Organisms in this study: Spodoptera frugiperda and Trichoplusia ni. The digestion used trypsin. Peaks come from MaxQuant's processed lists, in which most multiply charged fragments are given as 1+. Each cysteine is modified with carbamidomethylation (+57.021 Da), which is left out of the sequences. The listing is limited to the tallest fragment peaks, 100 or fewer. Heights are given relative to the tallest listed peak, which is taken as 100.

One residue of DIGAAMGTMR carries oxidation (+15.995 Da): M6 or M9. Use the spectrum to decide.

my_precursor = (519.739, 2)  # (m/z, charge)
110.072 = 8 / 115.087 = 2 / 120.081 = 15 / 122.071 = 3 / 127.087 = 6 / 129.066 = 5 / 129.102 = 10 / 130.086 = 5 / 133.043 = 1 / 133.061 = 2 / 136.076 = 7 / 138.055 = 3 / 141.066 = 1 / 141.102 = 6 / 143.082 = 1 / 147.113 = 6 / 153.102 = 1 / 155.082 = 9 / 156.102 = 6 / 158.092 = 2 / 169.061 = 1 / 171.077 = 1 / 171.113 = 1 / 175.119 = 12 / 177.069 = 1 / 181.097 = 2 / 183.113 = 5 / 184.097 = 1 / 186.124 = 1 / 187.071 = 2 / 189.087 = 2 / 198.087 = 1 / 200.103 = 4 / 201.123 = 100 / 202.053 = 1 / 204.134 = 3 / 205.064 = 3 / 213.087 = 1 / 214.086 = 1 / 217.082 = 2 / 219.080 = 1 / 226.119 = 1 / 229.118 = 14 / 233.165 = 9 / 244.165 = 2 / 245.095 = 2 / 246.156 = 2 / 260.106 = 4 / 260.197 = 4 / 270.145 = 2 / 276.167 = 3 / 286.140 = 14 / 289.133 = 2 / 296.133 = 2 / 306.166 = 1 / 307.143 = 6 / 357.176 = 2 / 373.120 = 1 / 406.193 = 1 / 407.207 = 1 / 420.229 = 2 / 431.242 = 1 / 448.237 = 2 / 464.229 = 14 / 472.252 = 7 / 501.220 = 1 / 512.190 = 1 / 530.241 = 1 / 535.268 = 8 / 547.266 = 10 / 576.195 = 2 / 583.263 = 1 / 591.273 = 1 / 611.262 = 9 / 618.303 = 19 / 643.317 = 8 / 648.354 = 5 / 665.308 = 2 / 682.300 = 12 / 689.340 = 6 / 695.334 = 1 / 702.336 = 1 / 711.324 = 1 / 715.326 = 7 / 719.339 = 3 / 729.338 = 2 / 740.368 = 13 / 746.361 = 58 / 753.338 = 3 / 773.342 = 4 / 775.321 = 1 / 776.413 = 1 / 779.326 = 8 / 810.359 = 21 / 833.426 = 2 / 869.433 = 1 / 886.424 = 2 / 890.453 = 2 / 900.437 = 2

Putting the modification on M6 matches y3 at 407.207 and y4 at 464.229; putting it on M9 does not. The site is M6: DIGAAM[+15.9949]GTMR.

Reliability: 99%
Peak labels:
- 158.092: y1-17
- 175.119: y1
- 200.103: internal GAA
- 201.123: a2
- 229.118: b2
- 286.140: b3
- 289.133: y2-17
- 357.176: b4
- 407.207: y3
- 464.229: y4
- 547.266: y5-64
- 611.262: y5
- 618.303: y6-64
- 682.300: y6
- 689.340: y7-64
- 746.361: y8-64
- 753.338: y7
- 810.359: y8